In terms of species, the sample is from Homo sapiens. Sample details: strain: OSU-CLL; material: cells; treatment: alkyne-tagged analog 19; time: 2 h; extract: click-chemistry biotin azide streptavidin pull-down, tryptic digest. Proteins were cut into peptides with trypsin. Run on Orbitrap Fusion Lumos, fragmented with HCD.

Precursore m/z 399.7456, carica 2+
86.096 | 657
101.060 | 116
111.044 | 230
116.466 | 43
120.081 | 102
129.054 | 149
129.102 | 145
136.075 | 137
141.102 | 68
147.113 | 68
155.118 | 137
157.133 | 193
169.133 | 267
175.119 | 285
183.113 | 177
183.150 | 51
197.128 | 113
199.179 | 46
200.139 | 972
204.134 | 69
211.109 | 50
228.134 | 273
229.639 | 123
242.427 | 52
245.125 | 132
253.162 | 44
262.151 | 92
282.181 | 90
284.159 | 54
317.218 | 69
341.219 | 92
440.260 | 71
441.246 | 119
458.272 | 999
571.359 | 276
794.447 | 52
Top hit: NLIPVSR (0.75) / VQIPVSR (0.20)
More than one sequence is compatible with the scan.
Neutral mass: 797.477 Da
Peak assignments, taking the likeliest candidate: imm(L/I) 86.096 | internal PV-CO 169.133 | y1 175.119 | internal PV 197.128 | a2 200.139 | b2-NH3 211.109 | b2 228.134 | y4^2+ 229.639 | y2-NH3 245.125 | y2 262.151 | internal PVS 284.159 | b3 341.219 | y4-H2O 440.260 | y4-NH3 441.246 | y4 458.272 | y5 571.359